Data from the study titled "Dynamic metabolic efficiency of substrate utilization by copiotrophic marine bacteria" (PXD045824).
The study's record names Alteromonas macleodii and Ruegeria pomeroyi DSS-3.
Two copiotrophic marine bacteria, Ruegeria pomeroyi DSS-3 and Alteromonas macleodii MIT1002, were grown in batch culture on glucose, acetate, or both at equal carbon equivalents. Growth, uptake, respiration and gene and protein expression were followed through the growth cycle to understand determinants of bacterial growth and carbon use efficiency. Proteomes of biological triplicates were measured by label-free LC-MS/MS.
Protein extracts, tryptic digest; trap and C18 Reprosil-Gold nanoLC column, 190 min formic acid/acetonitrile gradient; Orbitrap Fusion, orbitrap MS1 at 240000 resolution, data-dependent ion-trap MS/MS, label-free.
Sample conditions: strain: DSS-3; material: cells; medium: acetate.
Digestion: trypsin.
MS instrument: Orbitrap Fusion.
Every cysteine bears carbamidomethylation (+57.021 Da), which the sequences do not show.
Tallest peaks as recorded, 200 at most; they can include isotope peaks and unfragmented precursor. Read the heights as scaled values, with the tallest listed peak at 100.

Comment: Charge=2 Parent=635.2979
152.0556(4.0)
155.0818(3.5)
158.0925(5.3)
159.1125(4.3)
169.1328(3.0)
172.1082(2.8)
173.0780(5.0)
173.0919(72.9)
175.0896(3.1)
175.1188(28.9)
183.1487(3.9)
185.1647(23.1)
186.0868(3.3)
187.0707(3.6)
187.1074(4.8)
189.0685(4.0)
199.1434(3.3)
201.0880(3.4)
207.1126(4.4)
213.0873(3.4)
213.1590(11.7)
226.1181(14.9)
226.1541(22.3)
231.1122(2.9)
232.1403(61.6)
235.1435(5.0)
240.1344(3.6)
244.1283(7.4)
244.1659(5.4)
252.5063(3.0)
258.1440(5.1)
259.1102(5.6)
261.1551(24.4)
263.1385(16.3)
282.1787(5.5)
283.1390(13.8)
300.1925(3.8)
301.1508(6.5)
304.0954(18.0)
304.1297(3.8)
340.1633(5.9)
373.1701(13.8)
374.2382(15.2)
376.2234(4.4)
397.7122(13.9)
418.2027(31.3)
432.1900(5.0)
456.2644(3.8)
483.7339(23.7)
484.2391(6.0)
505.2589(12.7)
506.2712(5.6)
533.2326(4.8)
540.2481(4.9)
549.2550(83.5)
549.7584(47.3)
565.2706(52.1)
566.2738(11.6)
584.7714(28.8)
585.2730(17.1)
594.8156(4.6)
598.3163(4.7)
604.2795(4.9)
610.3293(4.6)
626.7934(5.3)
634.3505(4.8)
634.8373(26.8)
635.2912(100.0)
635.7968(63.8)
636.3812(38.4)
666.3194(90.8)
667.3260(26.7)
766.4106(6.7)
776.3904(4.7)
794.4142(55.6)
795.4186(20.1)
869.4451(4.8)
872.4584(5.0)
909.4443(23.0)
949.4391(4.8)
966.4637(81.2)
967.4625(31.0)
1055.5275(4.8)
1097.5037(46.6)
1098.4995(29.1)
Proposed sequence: TAMGDKTFGEGR (0.99)
Mods: none
Calculated mass: 1268.5819 Da
Precursor error: -0.5 ppm
Explained intensity: 63%
Bonds covered: 10 of 11
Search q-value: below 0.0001
From protein: Periplasmic glucan biosynthesis protein MdoG (mdoG, Q5LPF9)
Order not fixed by the main ion series: G9-E10
Identified fragments:
175.1188: y1
232.1403: y2
418.2027: y4
565.2706: y5
666.3194: y6
794.4142: y7
397.7122: y7^2
909.4443: y8
966.4637: y9
483.7339: y9^2
1097.5037: y10
549.2550: y10^2
584.7714: y11^2
173.0919: b2
304.1297: b3
604.2795: b6
158.0925: y1-NH3
949.4391: y9-NH3
540.2481: y10-H2O^2
155.0818: b2-H2O
187.0707: internal GE
189.0685: internal MG
244.1283: internal DK
301.1508: internal GDK
304.0954: internal MGD
432.1900: internal MGDK
484.2391: y9^2 iso1
549.7584: y10^2 iso1
566.2738: y5 iso1
585.2730: y11^2 iso1
667.3260: y6 iso1
795.4186: y7 iso1
967.4625: y9 iso1
1098.4995: y10 iso1